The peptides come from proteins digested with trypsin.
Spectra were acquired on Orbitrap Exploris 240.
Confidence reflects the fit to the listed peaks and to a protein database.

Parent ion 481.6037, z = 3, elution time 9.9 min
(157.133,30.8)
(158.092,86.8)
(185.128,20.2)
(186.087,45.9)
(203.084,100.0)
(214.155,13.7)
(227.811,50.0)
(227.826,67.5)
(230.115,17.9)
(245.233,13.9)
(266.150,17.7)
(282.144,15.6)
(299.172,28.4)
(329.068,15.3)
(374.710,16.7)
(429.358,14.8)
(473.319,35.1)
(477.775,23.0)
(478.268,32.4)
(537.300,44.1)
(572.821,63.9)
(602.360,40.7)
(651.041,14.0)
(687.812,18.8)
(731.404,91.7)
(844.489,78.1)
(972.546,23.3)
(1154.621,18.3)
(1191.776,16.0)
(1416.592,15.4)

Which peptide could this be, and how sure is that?
1) NAIATQIEEGIRK, very strong, 99%

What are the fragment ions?
157.133  int. AI-CO
158.092  a2
185.128  int. AI
186.087  b2
230.115  int. TQ
282.144  b3-NH3
299.172  b3
473.319  y4
477.775  y8-H2O++
478.268  y8-NH3++
537.300  y9++
572.821  y10++
602.360  y5
731.404  y6
844.489  y7
972.546  y8